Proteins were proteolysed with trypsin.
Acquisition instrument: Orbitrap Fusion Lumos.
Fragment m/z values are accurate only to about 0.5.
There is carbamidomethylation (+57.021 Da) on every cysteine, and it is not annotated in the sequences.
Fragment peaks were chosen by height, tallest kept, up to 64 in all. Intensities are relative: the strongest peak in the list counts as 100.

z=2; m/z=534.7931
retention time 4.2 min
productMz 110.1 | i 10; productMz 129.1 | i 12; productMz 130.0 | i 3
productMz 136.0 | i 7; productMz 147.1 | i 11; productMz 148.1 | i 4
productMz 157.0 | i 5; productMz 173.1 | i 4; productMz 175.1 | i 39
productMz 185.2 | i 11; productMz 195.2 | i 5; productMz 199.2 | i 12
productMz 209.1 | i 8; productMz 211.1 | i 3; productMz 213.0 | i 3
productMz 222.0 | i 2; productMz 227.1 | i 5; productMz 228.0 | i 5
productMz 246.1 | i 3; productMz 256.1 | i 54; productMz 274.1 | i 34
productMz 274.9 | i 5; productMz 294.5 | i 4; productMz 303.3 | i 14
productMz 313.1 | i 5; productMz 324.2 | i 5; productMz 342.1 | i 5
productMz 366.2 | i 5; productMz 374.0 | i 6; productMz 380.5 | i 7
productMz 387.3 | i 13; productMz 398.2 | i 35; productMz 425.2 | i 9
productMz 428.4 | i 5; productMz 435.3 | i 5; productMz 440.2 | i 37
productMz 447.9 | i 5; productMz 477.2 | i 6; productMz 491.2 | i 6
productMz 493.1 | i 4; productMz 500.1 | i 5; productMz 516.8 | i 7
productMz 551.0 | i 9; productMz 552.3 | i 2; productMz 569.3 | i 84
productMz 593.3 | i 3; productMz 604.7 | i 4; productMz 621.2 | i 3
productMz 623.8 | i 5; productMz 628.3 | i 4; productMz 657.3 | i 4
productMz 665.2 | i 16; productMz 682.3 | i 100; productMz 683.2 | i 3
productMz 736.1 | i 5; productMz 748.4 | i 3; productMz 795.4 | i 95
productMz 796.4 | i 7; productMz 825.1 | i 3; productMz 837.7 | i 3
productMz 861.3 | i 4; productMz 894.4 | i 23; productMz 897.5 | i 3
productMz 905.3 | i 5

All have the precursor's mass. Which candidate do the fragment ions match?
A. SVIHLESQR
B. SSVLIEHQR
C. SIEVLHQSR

Choice B (SSVLIEHQR).

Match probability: 0.99
Fragment ions:
mz,ion
175.1,y1
303.3,y2
440.2,y3
569.3,y4
682.3,y5
795.4,y6
398.2,y6^2
274.1,b3
387.3,b4
256.1,b3-H2O
748.4,b7-H2O
147.1,a2
246.1,a3
894.4,b8 or y7
110.1,Imm-H
683.2,y5 M+1
796.4,y6 M+1